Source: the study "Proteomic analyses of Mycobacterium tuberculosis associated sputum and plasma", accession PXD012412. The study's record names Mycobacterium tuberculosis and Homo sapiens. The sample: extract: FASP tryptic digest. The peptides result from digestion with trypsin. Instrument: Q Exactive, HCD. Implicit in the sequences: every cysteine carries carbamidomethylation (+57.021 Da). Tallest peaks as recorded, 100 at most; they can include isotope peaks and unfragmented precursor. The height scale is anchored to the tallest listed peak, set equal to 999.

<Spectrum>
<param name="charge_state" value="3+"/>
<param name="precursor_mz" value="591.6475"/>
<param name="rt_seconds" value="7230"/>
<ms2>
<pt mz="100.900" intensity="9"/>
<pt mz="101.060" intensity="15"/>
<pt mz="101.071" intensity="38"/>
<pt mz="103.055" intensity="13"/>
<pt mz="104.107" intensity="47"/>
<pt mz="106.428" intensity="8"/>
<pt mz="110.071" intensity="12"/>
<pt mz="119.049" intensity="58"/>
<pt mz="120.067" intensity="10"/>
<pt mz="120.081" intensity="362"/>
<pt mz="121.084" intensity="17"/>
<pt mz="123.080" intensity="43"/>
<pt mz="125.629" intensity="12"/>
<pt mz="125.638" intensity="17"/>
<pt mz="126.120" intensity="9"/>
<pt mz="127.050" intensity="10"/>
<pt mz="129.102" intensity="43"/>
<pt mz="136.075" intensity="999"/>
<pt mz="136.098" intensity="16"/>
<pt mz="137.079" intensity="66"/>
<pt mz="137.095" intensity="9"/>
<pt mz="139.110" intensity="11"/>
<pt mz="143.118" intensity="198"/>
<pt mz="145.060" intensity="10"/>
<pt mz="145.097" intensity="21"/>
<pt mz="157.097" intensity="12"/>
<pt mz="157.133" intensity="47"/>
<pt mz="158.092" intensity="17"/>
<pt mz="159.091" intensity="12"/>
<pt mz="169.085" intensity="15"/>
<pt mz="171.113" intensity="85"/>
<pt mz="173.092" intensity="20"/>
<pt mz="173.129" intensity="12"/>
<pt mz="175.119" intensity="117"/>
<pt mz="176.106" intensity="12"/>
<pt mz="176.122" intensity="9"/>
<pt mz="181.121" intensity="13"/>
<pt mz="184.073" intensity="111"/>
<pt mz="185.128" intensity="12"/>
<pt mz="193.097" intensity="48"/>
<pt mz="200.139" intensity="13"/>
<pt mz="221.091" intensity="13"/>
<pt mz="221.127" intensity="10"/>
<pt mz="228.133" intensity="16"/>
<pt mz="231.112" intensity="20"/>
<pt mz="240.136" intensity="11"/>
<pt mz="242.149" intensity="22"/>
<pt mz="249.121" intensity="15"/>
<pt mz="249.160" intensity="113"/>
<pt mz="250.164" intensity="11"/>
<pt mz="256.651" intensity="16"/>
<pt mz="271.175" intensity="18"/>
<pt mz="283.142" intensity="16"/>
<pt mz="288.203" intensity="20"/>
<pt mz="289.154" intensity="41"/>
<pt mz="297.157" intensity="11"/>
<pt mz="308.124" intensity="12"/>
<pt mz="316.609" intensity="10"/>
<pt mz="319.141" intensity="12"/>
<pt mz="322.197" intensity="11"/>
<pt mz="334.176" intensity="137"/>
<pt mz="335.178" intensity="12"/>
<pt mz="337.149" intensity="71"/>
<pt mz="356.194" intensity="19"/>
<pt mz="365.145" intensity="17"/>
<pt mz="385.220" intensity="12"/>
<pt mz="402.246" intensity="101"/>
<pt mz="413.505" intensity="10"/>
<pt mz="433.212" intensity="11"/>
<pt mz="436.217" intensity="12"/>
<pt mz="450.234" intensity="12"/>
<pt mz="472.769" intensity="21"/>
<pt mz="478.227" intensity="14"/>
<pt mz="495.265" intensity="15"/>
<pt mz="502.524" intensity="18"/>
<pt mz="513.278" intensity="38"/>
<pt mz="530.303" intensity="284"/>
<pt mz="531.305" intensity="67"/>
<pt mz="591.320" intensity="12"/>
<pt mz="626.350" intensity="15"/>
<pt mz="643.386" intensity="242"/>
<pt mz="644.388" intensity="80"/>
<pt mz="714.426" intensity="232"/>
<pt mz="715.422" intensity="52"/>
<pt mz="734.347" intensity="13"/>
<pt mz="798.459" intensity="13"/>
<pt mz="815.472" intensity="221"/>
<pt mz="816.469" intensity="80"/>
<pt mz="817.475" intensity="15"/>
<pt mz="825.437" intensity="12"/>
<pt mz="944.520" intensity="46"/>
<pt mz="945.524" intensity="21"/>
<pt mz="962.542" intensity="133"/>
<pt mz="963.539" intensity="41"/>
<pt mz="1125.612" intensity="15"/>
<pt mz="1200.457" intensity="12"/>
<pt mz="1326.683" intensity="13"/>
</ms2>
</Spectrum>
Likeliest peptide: GLYLGSGYFTAIQNLR
P(correct): 99%
Next best: none
Mods: none
Theoretical neutral mass: 1771.9257 Da
Precursor error: -2.8 ppm
Bond coverage: 12 of 15
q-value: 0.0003
Protein match: Lactotransferrin (LTF, P02788)
Residues: 336-351
Species: Homo sapiens
Observed mass: 1771.921 Da
Peptide ends: one end was not made by the enzyme
Residues whose order the peaks leave open: G1-L2, G5-G7
Peak annotations: imm Y at 136.08 | imm F at 120.08 | y4 at 530.30 | y5 at 643.39 | y6 at 714.43 | y7 at 815.47 | a2 at 143.12 | b3 at 334.18 | y8 at 962.54 | y1 at 175.12 | y3 at 402.25 | b2 at 171.11 | y5 iso1 at 644.39 | y7 iso1 at 816.47 | y4 iso1 at 531.31 | imm Y iso1 at 137.08 | int. GY-CO at 193.10 | int. AI-CO at 157.13 | y8 iso1 at 963.54 | imm Q at 101.07 | y4-NH3 at 513.28 | int. IQ at 242.15 | int. TA-CO at 145.10 | y8-H2O++ at 472.77 | y2 at 288.20 | int. TA at 173.09 | int. FT-H2O at 231.11 | int. IQN at 356.19 | y2-NH3 at 271.18 | y1-NH3 at 158.09 | imm F iso1 at 121.08 | int. GSGY at 365.15 | int. NL at 228.13 | y7 iso2 at 817.48 | int. FT at 249.12 | y9 at 1125.61 | int. GY at 221.09 | y12 at 1326.68 | int. NL-CO at 200.14 | y3-NH3 at 385.22 | int. SGY at 308.12 | b3 iso1 at 335.18 | int. AI at 185.13 | y5++ at 322.20 | int. GS at 145.06 | int. GS-H2O at 127.05 | int. FT-CO at 221.13 | y1 iso1 at 176.12